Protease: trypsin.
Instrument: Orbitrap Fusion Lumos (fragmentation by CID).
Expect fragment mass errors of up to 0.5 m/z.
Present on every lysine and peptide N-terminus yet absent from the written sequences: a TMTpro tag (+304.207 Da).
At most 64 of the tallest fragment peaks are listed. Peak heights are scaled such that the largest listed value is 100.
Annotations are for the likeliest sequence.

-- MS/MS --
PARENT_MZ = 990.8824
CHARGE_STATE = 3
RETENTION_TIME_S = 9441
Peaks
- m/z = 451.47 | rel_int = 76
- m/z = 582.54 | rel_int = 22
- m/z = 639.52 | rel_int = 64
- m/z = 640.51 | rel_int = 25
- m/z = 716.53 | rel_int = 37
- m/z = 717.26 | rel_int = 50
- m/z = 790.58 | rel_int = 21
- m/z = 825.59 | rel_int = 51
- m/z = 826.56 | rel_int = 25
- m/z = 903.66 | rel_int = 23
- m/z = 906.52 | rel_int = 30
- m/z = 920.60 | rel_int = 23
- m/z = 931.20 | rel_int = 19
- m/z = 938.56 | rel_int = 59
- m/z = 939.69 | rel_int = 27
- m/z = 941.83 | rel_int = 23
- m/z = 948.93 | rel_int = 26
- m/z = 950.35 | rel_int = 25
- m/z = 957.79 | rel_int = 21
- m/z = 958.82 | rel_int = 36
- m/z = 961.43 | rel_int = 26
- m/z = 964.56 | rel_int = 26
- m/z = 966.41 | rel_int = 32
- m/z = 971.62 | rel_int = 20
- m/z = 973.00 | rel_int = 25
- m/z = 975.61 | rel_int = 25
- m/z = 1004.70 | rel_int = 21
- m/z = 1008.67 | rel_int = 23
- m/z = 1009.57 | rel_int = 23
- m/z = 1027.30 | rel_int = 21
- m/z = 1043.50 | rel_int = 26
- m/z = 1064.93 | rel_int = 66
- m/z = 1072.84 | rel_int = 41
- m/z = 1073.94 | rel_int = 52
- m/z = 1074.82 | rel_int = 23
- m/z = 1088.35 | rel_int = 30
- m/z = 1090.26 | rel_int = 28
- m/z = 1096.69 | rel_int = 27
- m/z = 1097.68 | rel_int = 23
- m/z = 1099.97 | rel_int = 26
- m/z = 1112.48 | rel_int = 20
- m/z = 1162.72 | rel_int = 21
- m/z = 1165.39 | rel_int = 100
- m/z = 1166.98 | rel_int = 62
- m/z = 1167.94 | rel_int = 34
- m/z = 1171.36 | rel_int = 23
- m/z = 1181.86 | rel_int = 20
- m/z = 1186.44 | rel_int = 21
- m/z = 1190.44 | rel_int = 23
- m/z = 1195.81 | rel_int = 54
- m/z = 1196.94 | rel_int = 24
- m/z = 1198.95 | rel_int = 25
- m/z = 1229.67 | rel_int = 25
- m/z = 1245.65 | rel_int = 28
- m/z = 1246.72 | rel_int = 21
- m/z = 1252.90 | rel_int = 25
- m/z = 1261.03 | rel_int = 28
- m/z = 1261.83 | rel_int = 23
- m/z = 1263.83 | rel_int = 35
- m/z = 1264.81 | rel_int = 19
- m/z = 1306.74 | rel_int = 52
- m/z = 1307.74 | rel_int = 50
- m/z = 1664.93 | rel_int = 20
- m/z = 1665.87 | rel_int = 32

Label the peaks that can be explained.
- y1, 451.47
- y2, 582.54
- y3, 639.52
- y3 13C, 640.51
- b11-H2O²⁺, 716.53
- b5, 790.58
- y4, 825.59
- y4 13C, 826.56
- b6, 903.66
- y5-H2O, 920.60
- y5, 938.56
- y5 13C, 939.69
- b7, 1004.70
- b18-H2O²⁺, 1064.93
- b18²⁺, 1073.94
- y7, 1096.69
- y7 13C, 1097.68
- b9, 1162.72
- b19²⁺, 1166.98
- b20-H2O²⁺, 1186.44
- b21²⁺, 1261.03
- b10, 1263.83
- b10 13C, 1264.81
- y9, 1306.74
- y9 13C, 1307.74
- b13, 1664.93

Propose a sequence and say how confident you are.
DGSLLLTSATWSQPLSALWGMK
Estimated confidence: high

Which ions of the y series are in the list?
y1, y2, y3, y4, y5, y7 and y9.

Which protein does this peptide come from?
DDB1- and CUL4-associated factor 1 (DCAF1, Q9Y4B6), residues 1146 to 1167.

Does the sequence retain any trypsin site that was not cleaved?
None present.

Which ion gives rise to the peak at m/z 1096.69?
m/z 1096.69 is assigned as y7, that is, the last 7 residues (SALWGMK), charge 1+.